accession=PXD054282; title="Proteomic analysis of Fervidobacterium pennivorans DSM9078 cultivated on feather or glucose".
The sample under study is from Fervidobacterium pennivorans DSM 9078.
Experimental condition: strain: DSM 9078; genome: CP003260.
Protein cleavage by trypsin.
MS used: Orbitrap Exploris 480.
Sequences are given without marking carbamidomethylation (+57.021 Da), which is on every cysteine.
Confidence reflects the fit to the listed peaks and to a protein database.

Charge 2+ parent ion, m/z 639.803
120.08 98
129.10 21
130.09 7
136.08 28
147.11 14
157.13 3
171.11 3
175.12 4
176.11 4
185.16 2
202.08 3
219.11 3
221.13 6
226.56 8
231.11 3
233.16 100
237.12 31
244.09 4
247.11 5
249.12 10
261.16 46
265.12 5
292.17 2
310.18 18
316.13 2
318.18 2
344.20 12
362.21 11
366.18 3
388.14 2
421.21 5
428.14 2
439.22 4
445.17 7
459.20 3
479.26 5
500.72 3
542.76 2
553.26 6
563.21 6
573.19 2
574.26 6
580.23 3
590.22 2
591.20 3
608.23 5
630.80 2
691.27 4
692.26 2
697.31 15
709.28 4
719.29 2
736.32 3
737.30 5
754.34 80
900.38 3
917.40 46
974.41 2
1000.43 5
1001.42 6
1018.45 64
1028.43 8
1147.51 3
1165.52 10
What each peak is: 147.11 = y1 +K, 310.18 = y2 +Y, 439.22 = y3 +E, 553.26 = y4 +N, 697.31 = y6 +GS, 754.34 = y7 +G, 917.40 = y8 +Y, 459.20 = y8 2+, 1018.45 = y9 +T, 1165.52 = y10 +F, 261.16 = b2 +LF, 362.21 = b3 +T, 129.10 = y1-H2O, 130.09 = y1-NH3, 292.17 = y2-H2O, 421.21 = y3-H2O, 736.32 = y7-H2O, 737.30 = y7-NH3, 900.38 = y8-NH3, 1000.43 = y9-H2O, 1001.42 = y9-NH3, 500.72 = y9-H2O 2+, 1147.51 = y10-H2O, 344.20 = b3-H2O, 233.16 = a2, 630.80 = prec-H2O 2+, 202.08 = int. SN, 221.13 = int. FT-CO, 231.11 = int. FT-H2O, 237.12 = int. TY-CO, 244.09 = int. NE, 247.11 = int. TY-H2O, 249.12 = int. FT, 265.12 = int. TY, 316.13 = int. GGSN, 388.14 = int. GSNE, 120.08 = immonium F, 136.08 = immonium Y
Best hit: LFTYGGSNEYK
Posterior probability: 99%
PTMs: none; Bond coverage: 9 of 10; Protein match: Type II secretory pathway, component PulD (Ferpe_1676, H9UDZ1); Position in protein: 243-253; Precursor neutral mass: 1277.591 Da; Order not fixed by the main ion series: G6-S7